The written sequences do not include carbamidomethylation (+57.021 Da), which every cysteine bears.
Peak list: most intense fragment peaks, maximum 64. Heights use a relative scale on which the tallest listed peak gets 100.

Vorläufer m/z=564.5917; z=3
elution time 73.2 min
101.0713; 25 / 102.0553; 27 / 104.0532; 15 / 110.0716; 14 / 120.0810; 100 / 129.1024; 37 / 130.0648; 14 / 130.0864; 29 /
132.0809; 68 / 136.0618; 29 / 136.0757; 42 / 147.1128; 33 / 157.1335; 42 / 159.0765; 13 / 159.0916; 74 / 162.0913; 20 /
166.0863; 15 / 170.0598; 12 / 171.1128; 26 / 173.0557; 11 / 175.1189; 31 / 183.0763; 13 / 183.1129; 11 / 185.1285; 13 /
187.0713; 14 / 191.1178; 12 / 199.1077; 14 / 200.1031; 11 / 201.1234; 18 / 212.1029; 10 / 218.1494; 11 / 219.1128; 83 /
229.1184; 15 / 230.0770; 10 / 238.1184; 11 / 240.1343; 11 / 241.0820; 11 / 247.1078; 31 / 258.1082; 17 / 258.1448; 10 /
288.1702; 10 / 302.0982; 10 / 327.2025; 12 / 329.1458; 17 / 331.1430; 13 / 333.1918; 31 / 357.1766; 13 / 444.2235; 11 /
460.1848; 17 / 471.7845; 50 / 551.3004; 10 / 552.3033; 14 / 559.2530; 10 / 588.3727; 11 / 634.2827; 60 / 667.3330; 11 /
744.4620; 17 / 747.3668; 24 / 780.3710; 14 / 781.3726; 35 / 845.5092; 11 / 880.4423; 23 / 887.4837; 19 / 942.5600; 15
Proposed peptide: MAQEVEADALGDEWK
ID confidence: 99%
Molecular formula: C72H110N18O27S
Theoretical neutral mass: 1690.7509 Da
Matched intensity: 32%
Backbone bonds with an ion: 7 of 14
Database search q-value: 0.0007
Neutral mass: 1690.753 Da
Residues whose order the peaks leave open: M1-Q3, E6-A9, G11-E13
Ion assignments: 147.1128: y1 | 333.1918: y2 | 634.2827: y5 | 747.3668: y6 | 331.1430: b3 | 460.1848: b4 | 559.2530: b5 | 129.1024: y1-H2O | 130.0864: y1-NH3 | 444.2235: y3-H2O | 258.1082: ADA internal | 302.0982: GDE internal | 329.1458: AQE internal | 357.1766: QEV internal | 101.0713: immonium Q | 102.0553: immonium E | 104.0532: immonium M | 159.0916: immonium W

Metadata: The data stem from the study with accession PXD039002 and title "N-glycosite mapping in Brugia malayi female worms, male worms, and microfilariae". The origin of the sample is Brugia malayi. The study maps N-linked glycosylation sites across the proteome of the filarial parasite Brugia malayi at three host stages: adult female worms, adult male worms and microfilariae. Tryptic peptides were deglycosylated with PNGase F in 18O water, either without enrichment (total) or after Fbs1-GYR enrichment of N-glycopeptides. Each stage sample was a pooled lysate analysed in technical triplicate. Recorded for this sample: material: microfilariae; time: microfilariae; treatment: PNGase F deglycosylation in 18O water; extract: total tryptic peptides (no enrichment). Enzyme: trypsin. Instrument: Q Exactive, HCD.